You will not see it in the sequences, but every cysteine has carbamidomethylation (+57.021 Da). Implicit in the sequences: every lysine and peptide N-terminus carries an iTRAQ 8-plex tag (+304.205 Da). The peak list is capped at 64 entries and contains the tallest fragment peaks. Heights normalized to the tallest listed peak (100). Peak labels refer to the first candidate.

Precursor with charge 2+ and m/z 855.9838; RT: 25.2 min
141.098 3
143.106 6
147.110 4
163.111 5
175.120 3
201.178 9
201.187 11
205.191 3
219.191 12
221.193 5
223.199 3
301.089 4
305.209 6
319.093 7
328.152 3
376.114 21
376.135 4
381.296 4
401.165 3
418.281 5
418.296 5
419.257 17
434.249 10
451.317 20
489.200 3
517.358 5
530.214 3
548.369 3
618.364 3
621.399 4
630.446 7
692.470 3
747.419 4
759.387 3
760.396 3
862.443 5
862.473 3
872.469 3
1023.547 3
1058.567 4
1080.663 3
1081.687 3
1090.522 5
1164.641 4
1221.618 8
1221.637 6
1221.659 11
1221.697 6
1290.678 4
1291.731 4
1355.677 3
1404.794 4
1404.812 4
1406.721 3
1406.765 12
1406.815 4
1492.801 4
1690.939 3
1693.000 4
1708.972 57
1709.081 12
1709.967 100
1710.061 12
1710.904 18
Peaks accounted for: 434.25 [b1], 451.32 [y1], 747.42 [b4], 862.44 [b5], 1164.64 [y8]
Sequence: ELAEDIDGLK
Probability correct: 0.90
Other possibilities: nothing close
Mods: only the fixed ones; Error: -7.6 ppm; Intensity explained: 8%; Bond coverage: 5 of 9

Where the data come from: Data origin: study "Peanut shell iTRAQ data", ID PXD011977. Taxonomy: Arachis hypogaea. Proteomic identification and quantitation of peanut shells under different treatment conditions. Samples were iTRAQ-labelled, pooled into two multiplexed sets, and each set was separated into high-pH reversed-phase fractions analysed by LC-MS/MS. Experimental condition: run type: fraction series; material: shell; extract: high-pH reversed-phase peptide fraction; itraq channels: mixed treatment conditions. The protease here was trypsin. The instrument used was TripleTOF 5600.